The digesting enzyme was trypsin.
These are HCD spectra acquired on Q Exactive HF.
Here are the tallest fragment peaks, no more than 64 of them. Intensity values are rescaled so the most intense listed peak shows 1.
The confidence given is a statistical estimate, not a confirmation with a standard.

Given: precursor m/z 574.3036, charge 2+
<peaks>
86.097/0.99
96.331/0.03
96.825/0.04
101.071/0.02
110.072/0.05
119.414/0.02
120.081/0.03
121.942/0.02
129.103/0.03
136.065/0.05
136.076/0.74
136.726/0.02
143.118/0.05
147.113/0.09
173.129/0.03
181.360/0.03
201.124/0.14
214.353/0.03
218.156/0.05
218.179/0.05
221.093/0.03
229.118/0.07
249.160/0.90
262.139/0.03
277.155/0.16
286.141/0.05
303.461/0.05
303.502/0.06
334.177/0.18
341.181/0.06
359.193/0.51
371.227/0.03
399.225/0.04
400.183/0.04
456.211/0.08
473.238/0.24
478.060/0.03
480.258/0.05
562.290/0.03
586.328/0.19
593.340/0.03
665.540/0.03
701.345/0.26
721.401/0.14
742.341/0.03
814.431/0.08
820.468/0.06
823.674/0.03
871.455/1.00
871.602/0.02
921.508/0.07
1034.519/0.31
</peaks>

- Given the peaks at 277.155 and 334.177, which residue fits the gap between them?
  The spacing comes out at 57.022. That corresponds to glycine (G), residue mass 57.021.

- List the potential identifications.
  IYGIDINPDK
Confidence: very high

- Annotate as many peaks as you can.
  y8 at 871.455 | L/I immonium at 86.097 | a2 at 249.160 | Y immonium at 136.076 | y3 at 359.193 | y9 at 1034.519 | y6 at 701.345 | y4 at 473.238 | y5 at 586.328 | b3 at 334.177 | b2 at 277.155 | internal-ID-CO at 201.124 | y1 at 147.113 | y7 at 814.431 | y4-NH3 at 456.211 | internal-ID at 229.118 | y3-H2O at 341.181 | internal-GID at 286.141 | internal-GIDI at 399.225 | y2 at 262.139 | b5 at 562.290 | internal-YG at 221.093 | y1-H2O at 129.103

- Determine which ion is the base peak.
  Ion: y8. m/z: 871.455. Corresponds to the last 8 residues (GIDINPDK), charge 1+.

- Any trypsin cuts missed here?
  Missed cleavages: none.

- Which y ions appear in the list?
  y1, y2, y3, y4, y5, y6, y7, y8 and y9.